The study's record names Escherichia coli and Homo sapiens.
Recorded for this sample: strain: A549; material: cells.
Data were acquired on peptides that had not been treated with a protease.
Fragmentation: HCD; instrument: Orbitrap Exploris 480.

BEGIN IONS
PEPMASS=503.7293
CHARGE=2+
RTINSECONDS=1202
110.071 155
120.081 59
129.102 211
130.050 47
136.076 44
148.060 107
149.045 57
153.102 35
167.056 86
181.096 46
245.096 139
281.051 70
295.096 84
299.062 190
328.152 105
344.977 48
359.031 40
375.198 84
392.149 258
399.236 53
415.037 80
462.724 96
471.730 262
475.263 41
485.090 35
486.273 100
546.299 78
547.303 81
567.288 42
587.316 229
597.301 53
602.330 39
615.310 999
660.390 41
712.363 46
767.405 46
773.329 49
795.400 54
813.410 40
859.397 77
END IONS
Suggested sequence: RELSEPM[Oxidation]E (confidence 0.99)
Chemical formula: C40H67N11O17S
Calculated monoisotopic mass: 1005.4437 Da
Precursor mass error: +0.3 ppm
Matched intensity: 59%
Bonds covered: 5 of 7
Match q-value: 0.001
Species: Homo sapiens
Precursor neutral mass: 1005.444 Da
Matched peaks:
148.060 y1+
295.096 y2+
392.149 y3+
399.236 b3+
486.273 b4+
615.310 b5+
712.363 b6+
859.397 b7+
130.050 y1-H2O+
328.152 y3-CH4SO+
597.301 b5-H2O+
795.400 b7-CH4SO+
587.316 a5+
471.730 precursor-CH4SO++
245.096 internal-PM[Oxidation]